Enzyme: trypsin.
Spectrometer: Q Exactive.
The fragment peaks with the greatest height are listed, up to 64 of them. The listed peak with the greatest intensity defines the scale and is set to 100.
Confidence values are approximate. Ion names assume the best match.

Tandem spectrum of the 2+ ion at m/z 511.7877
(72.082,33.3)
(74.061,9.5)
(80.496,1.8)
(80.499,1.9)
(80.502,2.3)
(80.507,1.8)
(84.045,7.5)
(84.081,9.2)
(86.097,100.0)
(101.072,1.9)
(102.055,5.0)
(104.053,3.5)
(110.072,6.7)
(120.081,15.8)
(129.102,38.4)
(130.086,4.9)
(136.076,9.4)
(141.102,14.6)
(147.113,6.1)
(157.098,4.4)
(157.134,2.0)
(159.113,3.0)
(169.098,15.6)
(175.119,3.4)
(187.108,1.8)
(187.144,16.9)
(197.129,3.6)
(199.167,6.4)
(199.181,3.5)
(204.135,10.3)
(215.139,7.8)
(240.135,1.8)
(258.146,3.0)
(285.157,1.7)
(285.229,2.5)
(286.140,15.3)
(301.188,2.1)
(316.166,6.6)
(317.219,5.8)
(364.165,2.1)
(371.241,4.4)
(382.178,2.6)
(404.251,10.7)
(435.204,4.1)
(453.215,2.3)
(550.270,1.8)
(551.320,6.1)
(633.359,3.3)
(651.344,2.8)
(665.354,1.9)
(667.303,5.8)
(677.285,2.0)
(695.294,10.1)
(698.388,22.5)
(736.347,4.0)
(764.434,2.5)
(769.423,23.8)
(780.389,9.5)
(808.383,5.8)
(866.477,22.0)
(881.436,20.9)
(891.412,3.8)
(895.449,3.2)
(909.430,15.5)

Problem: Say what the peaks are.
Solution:
147.113,y1 +K
204.135,y2 +G
317.219,y3 +I
404.251,y4 +S
551.320,y5 +F
698.388,y6 +F
769.423,y7 +A
866.477,y8 +P
157.098,b2 +GV
130.086,y1-NH3
187.108,y2-NH3
129.102,a2
141.102,internal-PA-CO
169.098,internal-PA
197.129,internal-VP
240.135,internal-SIG-H2O
258.146,internal-SIG
316.166,internal-PAF
364.165,internal-FFS-H2O
382.178,internal-FFS
453.215,internal-AFFS
550.270,internal-PAFFS
72.082,immonium V
84.081,immonium K-NH3
86.097,immonium L/I
120.081,immonium F

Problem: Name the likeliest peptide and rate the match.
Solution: GVPAFFSIGK
How sure: confident, 99%

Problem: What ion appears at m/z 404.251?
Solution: The ion at m/z 404.251 is y4, corresponding to the last 4 residues (SIGK), charge 1+.

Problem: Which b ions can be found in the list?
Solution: b2.